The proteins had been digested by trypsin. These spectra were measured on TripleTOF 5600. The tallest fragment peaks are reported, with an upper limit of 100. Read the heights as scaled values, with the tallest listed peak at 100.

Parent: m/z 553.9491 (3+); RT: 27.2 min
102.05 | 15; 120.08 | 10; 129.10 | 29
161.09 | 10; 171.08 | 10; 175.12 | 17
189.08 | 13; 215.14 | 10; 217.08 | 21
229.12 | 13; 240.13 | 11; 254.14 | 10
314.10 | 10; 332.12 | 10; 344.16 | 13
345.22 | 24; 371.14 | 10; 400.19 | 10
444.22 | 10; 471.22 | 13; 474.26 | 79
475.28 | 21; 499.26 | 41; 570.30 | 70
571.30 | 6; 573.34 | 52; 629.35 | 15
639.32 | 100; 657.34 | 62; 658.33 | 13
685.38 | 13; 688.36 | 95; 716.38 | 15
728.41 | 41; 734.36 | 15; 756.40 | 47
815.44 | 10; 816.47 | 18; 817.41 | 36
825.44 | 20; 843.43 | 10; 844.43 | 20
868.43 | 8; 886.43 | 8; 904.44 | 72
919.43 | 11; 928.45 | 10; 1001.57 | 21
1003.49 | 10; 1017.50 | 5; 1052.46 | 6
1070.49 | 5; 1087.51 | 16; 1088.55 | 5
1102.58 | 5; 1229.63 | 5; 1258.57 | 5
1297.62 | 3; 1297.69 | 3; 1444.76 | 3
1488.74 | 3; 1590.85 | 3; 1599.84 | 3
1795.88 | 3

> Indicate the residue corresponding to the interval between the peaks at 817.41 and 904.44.
The spacing of 87.03 matches serine (S), whose residue mass is 87.03.

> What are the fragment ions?
175.12 (y1 +R), 345.22 (y3 +AV), 474.26 (y4 +E), 573.34 (y5 +V), 688.36 (y6 +D), 817.41 (y7 +E), 904.44 (y8 +S), 1003.49 (y9 +V), 400.19 (b3 +NRE), 499.26 (b4 +V), 570.30 (b5 +A), 657.34 (b6 +S), 756.40 (b7 +V), 843.43 (b8 +S), 1087.51 (b10 +ED), 886.43 (y8-18), 639.32 (b6-18), 825.44 (b8-18), 1070.49 (b10-17), 1297.62 (b12-18), 734.36 (b14-18^2+), 815.44 (a8), 217.08 (int SE), 229.12 (int EV), 102.05 (E immonium)

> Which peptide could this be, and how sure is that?
NREVASVSEDVEAVR
How sure: almost certain, 99%
Competing matches: none in contention

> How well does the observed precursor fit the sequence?
Expected m/z 553.9481; deviation +1.9 ppm.

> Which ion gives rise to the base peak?
m/z 639.32 represents b6-18, namely the first 6 residues (NREVAS), charge 1+ after loss of water.

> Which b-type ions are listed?
b3, b4, b5, b6, b7, b8 and b10.

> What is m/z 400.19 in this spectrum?
The m/z 400.19 peak is b3, meaning the first 3 residues (NRE), charge 1+.